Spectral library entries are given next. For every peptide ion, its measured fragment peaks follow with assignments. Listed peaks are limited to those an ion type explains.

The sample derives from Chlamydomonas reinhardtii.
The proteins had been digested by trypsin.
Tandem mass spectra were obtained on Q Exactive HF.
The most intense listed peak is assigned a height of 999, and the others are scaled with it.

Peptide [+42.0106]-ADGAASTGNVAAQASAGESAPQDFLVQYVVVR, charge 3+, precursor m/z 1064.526
175.1186	112	y(1)
226.1184	42	int PQ
229.0815	52	b(2)
274.1872	45	y(2)
286.1026	294	b(3)
341.1446	64	int PQD
357.1393	351	b(4)
373.2553	101	y(3)
428.1763	174	b(5)
472.3239	55	y(4)
488.2108	32	int PQDF
497.1977	44	b(6)-H2O
515.2037	34	b(6)
598.2458	63	b(7)-H2O
601.2955	66	int PQDFL
635.3880	89	y(5)
731.9068	186	y(12)^2
763.4452	162	y(6)
862.5151	153	y(7)
886.3869	174	b(10)
957.4269	32	b(11)
975.6033	100	y(8)
1122.6691	134	y(9)
1227.5565	45	b(14)
1237.6970	135	y(10)
1365.7437	34	y(11)
1462.8029	999	y(12)
1533.8385	139	y(13)
1620.8733	154	y(14)
1877.9708	64	y(17)
1965.0061	92	y(18)
Assignment confidence: 99%